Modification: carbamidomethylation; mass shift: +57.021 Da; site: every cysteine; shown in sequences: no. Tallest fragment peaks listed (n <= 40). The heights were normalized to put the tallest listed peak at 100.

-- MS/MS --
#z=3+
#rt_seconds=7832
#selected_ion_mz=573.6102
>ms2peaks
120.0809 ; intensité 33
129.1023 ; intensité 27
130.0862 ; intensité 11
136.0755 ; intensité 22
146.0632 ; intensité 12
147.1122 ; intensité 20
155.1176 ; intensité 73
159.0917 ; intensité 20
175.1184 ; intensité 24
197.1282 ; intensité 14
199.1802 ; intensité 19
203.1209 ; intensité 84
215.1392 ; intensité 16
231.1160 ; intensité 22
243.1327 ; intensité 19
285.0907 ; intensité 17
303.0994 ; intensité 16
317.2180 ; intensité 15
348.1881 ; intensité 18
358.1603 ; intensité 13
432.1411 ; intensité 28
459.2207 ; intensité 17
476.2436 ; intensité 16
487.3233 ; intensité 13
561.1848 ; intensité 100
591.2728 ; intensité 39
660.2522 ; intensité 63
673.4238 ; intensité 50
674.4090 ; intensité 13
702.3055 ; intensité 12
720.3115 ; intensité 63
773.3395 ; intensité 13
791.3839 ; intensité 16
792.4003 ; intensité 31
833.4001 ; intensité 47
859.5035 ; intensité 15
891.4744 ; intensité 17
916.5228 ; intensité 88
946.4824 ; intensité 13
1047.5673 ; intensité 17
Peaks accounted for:
  147.1122 y1
  348.1881 y3
  476.2436 y4
  591.2728 y5
  720.3115 y6
  833.4001 y7
  946.4824 y8
  303.0994 b2
  432.1411 b3
  561.1848 b4
  660.2522 b5
  773.3395 b6
  129.1023 y1-H2O
  130.0862 y1-NH3
  459.2207 y4-NH3
  702.3055 y6-H2O
  285.0907 b2-H2O
  146.0632 a1
  215.1392 internal LE-CO
  243.1327 internal LE
  358.1603 internal EEV
Assignment: [Delta:H(2)C(2)]-M[Oxidation]EEEVLLLEDQNSK (0.90)
Modified residues: an acetaldehyde adduct on the N-terminus and oxidation on M1 | Precursor error: +0.4 ppm | Matched intensity: 50% | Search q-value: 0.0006 | Protein: Myosin-10 (Myh10, Q61879)

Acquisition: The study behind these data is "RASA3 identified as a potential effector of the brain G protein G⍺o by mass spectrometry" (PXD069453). Sampled organism(s): Mus musculus. Experimental condition: material: whole brain lysate immunoprecipitate; treatment: anti-Gαo IP, GTPγS; dose: 100 µM nucleotide; extract: gel plug in-gel tryptic digest. Protease used: trypsin. Instrument of acquisition: Q Exactive Plus.